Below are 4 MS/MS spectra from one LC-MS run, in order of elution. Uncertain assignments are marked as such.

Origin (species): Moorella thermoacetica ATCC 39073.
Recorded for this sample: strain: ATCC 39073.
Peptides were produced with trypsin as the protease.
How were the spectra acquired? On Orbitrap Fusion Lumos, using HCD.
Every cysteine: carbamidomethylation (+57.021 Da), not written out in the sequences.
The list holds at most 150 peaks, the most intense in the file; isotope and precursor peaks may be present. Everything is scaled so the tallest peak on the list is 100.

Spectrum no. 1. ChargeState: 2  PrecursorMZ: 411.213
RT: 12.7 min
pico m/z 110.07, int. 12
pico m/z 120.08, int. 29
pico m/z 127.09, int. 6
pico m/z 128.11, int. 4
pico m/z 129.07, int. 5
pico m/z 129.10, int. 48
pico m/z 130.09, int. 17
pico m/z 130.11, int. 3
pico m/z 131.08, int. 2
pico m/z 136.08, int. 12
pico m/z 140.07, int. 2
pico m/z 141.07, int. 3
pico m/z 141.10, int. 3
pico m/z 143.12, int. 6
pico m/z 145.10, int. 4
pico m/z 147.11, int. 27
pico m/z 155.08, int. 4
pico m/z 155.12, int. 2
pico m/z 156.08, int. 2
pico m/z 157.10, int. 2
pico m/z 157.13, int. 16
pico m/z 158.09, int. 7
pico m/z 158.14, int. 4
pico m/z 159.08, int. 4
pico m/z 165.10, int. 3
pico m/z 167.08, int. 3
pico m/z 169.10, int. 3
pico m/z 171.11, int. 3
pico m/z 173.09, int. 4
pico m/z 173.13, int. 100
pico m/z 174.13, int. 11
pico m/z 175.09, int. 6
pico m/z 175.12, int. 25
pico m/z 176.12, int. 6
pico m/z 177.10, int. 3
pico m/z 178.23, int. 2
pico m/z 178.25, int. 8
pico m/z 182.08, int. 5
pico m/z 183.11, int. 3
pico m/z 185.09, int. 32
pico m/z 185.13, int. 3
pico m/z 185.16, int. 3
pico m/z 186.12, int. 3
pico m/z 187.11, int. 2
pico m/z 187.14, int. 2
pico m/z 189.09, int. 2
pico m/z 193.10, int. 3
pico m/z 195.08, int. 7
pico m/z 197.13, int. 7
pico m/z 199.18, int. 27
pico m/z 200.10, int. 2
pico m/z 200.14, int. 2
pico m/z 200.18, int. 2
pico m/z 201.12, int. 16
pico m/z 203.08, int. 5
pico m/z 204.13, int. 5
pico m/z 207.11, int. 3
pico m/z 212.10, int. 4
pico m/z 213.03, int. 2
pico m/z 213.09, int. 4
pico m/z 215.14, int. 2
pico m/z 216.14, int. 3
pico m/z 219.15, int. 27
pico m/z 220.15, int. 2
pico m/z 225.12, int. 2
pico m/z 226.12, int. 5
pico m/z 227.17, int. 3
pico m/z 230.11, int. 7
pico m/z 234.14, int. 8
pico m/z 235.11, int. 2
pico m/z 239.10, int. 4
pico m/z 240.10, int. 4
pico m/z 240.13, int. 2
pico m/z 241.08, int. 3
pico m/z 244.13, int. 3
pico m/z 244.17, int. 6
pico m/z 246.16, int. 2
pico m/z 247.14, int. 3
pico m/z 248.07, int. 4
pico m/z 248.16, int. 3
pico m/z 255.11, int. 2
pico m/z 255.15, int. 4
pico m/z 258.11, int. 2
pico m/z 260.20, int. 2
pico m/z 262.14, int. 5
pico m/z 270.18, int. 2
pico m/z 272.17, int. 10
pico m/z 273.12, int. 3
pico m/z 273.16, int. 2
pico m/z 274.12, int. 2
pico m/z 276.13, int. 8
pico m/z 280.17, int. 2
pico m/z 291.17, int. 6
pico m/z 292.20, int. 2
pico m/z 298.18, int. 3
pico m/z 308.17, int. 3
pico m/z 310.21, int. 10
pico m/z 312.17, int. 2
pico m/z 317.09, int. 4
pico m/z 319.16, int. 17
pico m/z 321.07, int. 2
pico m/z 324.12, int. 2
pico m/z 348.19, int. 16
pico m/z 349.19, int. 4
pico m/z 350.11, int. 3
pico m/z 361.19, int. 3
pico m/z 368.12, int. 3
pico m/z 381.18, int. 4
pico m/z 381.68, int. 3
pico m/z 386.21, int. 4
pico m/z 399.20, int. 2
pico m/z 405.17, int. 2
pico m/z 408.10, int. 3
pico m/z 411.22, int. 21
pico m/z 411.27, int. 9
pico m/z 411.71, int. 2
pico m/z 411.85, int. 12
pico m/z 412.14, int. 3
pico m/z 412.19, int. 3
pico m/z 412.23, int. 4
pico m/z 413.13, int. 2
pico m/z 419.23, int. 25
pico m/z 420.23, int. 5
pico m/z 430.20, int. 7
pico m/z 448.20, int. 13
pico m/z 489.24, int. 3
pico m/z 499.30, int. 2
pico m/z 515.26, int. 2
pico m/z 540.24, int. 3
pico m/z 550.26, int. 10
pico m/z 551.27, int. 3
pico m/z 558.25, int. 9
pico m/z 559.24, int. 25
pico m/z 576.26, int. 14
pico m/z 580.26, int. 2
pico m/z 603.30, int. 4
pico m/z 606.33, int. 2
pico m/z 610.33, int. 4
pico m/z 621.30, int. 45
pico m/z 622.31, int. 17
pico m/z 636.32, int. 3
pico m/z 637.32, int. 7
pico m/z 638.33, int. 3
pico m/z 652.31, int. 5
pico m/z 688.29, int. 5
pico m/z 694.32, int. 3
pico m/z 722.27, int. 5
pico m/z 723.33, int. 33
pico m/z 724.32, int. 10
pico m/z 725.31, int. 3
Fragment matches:
| m/z | ion |
|---|---|
| 147.11 | y(1)+ |
| 234.14 | y(2)+ |
| 291.17 | y(3)+ |
| 348.19 | y(4)+ |
| 419.23 | y(5)+ |
| 550.26 | y(6)+ |
| 621.30 | y(7)+ |
| 201.12 | b(2)+ |
| 129.10 | y(1)-H2O+ |
| 130.09 | y(1)-NH3+ |
| 216.14 | y(2)-H2O+ |
| 273.16 | y(3)-H2O+ |
| 603.30 | y(7)-H2O+ |
| 183.11 | b(2)-H2O+ |
| 173.13 | a(2)+ |
| 244.17 | a(3)+ |
| 273.12 | AGGS internal |
| 274.12 | AMA internal |
| 130.11 | y(1)-H2O+ 13C |
| 174.13 | a(2)+ 13C |
| 349.19 | y(4)+ 13C |
| 420.23 | y(5)+ 13C |
| 551.27 | y(6)+ 13C |
| 622.31 | y(7)+ 13C |
Best match: SIAMAGGSK
Conf.: near certain

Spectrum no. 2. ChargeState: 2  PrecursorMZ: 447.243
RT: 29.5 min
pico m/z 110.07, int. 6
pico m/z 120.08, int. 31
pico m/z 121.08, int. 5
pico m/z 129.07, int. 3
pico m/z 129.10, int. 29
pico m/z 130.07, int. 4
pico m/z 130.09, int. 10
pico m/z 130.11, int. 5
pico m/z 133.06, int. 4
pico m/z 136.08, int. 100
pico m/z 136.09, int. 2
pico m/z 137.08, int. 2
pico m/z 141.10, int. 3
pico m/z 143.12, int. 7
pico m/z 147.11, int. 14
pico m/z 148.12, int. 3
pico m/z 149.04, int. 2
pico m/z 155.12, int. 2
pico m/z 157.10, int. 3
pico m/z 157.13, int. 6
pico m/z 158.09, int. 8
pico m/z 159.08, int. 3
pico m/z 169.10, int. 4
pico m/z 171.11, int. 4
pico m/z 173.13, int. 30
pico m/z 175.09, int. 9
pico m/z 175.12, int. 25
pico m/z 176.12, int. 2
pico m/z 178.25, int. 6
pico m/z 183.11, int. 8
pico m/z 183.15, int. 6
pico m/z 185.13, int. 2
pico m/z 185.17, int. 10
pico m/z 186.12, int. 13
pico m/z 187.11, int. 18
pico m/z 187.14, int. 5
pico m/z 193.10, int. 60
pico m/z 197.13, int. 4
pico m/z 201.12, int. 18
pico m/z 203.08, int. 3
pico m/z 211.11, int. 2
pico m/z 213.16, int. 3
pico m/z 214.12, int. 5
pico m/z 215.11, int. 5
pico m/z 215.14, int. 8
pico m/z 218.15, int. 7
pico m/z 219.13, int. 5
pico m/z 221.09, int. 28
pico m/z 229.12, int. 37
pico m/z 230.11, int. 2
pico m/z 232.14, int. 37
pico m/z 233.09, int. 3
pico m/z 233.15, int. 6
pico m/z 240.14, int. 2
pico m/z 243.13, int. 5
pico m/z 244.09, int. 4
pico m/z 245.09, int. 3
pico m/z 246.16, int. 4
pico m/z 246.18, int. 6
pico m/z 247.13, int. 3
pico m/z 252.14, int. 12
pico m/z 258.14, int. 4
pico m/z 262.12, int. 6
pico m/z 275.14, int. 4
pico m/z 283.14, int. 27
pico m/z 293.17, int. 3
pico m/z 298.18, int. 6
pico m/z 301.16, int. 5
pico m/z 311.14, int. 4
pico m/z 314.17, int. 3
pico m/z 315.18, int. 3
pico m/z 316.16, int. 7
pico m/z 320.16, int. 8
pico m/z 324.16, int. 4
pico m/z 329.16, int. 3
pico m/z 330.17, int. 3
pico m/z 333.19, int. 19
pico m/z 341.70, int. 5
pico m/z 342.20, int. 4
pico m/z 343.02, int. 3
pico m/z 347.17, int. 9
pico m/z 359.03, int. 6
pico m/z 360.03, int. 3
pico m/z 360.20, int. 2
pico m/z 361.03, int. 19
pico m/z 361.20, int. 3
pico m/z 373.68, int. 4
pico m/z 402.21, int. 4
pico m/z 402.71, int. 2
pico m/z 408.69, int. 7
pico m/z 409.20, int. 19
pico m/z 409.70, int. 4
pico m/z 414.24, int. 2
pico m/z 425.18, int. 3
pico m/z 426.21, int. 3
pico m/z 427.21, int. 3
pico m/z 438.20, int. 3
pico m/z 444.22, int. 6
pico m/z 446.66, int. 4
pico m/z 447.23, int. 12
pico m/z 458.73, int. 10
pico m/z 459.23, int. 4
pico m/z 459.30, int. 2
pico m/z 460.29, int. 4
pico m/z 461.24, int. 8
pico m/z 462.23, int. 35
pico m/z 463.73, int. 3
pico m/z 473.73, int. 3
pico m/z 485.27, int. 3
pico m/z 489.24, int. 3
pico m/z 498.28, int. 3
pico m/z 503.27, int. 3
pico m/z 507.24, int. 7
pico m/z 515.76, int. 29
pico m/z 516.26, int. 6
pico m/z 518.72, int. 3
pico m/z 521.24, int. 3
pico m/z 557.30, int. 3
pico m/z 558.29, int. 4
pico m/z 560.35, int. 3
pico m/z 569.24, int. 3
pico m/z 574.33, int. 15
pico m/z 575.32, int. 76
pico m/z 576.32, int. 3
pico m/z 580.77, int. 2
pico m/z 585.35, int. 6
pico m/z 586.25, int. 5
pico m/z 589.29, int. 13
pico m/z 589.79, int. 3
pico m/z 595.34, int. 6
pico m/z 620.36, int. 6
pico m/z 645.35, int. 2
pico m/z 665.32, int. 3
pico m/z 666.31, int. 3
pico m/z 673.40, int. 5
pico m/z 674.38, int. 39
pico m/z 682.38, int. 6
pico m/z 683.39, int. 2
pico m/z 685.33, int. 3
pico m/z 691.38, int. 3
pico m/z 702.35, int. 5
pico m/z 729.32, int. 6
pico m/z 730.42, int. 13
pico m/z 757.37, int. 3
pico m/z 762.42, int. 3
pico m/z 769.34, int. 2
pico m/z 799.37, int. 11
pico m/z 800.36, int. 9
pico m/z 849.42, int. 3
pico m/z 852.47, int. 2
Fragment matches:
| m/z | ion |
|---|---|
| 175.12 | y(1)+ |
| 246.16 | y(2)+ |
| 360.20 | y(3)+ |
| 461.24 | y(4)+ |
| 574.33 | y(5)+ |
| 673.40 | y(6)+ |
| 730.42 | y(7)+ |
| 221.09 | b(2)+ |
| 320.16 | b(3)+ |
| 158.09 | y(1)-NH3+ |
| 444.22 | y(4)-NH3+ |
| 557.30 | y(5)-NH3+ |
| 203.08 | b(2)-H2O+ |
| 702.35 | b(7)-NH3+ |
| 193.10 | a(2)+ |
| 136.08 | imm Y |
| 137.08 | imm Y 13C |
| 176.12 | y(1)+ 13C |
Best match: YGVLTNAR
Conf.: very likely

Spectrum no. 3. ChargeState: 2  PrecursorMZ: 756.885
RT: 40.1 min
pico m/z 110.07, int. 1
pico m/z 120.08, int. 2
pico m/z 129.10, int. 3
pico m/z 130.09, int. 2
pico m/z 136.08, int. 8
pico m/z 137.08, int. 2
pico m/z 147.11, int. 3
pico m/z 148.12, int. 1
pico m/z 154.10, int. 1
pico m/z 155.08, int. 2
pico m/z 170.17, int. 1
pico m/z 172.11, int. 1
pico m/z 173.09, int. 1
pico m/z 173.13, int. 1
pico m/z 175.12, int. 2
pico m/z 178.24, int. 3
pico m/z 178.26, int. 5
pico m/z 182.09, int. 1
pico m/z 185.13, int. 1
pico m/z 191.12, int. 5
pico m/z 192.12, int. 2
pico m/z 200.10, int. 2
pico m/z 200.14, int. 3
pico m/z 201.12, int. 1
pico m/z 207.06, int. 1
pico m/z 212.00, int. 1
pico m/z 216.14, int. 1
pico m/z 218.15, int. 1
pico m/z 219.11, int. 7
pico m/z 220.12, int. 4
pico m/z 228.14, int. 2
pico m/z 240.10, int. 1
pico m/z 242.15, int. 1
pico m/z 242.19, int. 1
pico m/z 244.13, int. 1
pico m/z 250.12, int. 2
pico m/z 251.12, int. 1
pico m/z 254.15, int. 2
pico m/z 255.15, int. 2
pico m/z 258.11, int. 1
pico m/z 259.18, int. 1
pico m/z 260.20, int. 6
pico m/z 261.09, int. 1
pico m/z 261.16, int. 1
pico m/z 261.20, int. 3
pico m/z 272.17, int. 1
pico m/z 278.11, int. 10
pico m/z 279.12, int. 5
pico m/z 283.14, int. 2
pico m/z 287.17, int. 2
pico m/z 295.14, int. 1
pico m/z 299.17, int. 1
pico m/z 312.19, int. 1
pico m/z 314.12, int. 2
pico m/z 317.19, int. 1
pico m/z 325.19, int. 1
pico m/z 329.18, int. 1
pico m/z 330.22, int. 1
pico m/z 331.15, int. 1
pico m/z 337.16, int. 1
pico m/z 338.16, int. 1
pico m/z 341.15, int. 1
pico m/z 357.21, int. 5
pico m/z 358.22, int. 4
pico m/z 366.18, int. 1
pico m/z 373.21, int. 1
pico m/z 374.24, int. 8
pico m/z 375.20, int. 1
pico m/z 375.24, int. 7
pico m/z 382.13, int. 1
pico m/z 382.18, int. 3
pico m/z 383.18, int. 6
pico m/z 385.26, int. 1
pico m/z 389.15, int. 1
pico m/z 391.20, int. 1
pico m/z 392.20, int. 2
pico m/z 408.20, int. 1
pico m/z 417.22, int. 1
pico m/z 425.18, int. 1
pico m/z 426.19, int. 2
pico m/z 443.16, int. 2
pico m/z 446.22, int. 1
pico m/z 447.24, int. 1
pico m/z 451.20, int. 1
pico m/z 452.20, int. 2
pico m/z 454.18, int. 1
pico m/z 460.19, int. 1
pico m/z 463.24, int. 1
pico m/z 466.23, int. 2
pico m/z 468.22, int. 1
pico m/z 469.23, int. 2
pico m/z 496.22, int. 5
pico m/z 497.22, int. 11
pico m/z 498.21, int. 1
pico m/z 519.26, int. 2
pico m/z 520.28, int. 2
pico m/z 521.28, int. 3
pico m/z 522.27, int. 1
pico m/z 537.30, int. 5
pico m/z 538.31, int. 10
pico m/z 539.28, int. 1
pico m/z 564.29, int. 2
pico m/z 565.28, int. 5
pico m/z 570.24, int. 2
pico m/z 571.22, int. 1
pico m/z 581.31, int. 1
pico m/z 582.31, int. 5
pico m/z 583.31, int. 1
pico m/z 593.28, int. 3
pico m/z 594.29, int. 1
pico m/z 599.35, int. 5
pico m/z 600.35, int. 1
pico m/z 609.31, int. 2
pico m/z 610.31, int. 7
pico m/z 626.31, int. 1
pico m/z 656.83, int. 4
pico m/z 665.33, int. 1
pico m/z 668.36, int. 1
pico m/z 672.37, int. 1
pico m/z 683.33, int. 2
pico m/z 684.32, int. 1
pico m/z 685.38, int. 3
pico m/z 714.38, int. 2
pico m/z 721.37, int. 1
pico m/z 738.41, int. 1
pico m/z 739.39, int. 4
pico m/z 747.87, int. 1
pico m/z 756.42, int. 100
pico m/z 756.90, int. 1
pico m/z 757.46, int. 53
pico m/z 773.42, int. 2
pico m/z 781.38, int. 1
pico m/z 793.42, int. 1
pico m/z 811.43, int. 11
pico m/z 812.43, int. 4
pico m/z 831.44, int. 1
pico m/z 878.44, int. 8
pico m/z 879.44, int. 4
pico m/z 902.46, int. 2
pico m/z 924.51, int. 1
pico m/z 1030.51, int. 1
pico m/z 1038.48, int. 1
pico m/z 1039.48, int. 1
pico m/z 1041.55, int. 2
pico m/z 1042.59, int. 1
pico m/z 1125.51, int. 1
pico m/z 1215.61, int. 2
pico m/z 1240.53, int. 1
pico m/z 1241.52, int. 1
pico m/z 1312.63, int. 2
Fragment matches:
| m/z | ion |
|---|---|
| 175.12 | y(1)+ |
| 272.17 | y(2)+ |
| 385.26 | y(3)+ |
| 672.37 | y(6)+ |
| 773.42 | y(7)+ |
| 902.46 | y(8)+ |
| 1030.51 | y(9)+ |
| 1215.61 | y(12)+ |
| 1312.63 | y(13)+ |
| 656.83 | y(13)++ |
| 201.12 | b(2)+ |
| 255.15 | y(2)-NH3+ |
| 594.29 | b(7)-NH3+ |
| 173.13 | a(2)+ |
| 747.87 | precursor-H2O++ |
Best match: SLPGGAQETGETLPR
Conf.: very likely
Likely co-fragmented peptide: QAMEQLPDGPVQAK (2+, m/z 756.38): y(1)+ 147.11, b(2)+ 200.10, y(2)+ 218.15, b(3)+ 331.15, b(4)+ 460.19, y(6)+ 599.35, y(7)+ 714.38, y(8)+ 811.43, y(9)+ 924.51

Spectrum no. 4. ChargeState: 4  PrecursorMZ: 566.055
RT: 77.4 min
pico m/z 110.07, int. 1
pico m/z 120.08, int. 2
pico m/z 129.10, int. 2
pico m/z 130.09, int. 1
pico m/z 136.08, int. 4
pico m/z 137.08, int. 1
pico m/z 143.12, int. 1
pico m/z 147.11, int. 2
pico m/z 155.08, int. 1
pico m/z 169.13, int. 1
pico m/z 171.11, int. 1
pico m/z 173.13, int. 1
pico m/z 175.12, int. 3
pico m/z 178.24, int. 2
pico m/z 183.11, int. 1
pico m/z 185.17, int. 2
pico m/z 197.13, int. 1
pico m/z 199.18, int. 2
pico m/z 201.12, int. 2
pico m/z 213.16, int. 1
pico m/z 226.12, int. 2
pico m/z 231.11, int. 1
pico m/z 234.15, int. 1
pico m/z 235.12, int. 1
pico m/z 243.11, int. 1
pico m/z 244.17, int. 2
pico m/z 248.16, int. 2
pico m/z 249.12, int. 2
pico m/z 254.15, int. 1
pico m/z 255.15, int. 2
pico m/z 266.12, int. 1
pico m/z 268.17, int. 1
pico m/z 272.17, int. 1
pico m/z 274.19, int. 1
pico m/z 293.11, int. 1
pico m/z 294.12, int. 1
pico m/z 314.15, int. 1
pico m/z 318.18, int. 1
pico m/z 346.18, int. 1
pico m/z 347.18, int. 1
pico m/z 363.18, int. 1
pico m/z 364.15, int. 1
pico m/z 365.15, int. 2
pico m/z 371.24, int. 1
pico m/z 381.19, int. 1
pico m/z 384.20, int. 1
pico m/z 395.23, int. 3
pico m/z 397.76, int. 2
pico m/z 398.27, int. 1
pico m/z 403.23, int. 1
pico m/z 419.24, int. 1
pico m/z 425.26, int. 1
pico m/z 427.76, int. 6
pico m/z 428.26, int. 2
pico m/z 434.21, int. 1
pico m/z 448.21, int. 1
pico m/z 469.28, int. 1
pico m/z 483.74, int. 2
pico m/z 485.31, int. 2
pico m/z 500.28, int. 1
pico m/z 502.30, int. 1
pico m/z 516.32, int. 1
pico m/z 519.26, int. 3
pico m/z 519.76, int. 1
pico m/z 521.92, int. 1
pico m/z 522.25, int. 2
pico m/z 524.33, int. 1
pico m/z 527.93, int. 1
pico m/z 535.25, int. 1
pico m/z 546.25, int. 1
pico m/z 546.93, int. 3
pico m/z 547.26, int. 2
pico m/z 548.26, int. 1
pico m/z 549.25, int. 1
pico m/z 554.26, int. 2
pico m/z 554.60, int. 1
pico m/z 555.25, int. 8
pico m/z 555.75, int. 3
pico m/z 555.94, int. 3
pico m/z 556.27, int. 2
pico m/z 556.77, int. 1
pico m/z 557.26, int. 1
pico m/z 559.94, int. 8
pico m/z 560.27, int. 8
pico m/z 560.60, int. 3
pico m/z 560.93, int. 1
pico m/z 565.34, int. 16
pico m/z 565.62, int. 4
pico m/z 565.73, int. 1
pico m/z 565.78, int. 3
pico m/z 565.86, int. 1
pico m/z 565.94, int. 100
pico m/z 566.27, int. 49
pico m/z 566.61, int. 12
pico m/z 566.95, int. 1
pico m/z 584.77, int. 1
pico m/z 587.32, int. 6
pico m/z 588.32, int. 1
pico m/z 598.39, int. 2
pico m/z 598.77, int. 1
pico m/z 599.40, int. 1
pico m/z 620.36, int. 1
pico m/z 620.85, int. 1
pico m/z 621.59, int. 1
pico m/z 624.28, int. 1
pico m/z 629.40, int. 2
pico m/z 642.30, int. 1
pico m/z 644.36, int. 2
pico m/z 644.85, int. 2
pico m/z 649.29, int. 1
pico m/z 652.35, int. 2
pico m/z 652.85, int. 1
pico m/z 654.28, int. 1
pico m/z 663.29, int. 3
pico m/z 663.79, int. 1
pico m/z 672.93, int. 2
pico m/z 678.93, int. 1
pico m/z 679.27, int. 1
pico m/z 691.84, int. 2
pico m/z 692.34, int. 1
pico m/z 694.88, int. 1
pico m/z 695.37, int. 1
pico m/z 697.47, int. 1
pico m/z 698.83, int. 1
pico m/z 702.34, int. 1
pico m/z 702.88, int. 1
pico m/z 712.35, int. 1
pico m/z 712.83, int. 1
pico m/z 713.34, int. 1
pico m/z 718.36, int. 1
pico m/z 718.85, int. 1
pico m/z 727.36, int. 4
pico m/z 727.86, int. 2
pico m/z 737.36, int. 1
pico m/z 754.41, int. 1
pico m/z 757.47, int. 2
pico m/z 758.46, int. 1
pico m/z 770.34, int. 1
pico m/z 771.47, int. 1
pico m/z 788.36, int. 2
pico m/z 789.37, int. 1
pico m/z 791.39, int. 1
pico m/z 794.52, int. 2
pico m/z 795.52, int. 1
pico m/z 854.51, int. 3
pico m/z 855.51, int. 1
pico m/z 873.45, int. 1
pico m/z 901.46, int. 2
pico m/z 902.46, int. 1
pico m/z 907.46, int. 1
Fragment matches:
| m/z | ion |
|---|---|
| 175.12 | y(1)+ |
| 425.26 | y(3)+ |
| 524.33 | y(4)+ |
| 907.46 | y(7)+ |
| 644.36 | y(11)++ |
| 694.88 | y(12)++ |
| 213.16 | b(2)+ |
| 587.32 | y(10)-NH3++ |
| 642.30 | b(7)-H2O+ |
| 185.17 | a(2)+ |
| 110.07 | imm H |
Best match: VIDAGGM(+15.99)IVTPGLIDMHVHLR as its M+1 isotope
Conf.: toss-up